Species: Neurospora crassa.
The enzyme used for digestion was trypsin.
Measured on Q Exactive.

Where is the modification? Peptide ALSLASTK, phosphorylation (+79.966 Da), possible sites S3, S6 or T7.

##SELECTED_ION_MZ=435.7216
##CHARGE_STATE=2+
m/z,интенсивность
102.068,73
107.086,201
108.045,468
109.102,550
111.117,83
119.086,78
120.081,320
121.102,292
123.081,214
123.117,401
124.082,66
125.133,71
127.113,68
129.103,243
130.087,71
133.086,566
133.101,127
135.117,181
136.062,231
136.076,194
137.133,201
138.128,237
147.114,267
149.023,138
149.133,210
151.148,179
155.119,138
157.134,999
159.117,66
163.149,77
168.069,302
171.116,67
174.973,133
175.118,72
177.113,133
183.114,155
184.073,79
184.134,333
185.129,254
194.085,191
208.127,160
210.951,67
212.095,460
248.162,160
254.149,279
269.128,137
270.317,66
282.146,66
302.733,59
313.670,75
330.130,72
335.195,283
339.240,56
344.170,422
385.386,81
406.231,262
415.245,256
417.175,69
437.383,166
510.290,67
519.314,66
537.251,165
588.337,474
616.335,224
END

The answer is S3, corresponding to ALS[+79.9663]LASTK. S3, not S6, is consistent with y3 at 335.195, y4 at 406.231 and y5 at 519.314. When tested against y2 at 248.162, y3 at 335.195 and y4 at 406.231, the placement at S3 holds and the placement at T7 does not.

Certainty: 0.99
Peak assignments: 147.114 is y1, 248.162 is y2, 335.195 is y3, 406.231 is y4, 519.314 is y5, 185.129 is b2, 129.103 is y1-H2O, 130.087 is y1-NH3, 588.337 is y6-H3PO4, 254.149 is b3-H3PO4, 157.134 is a2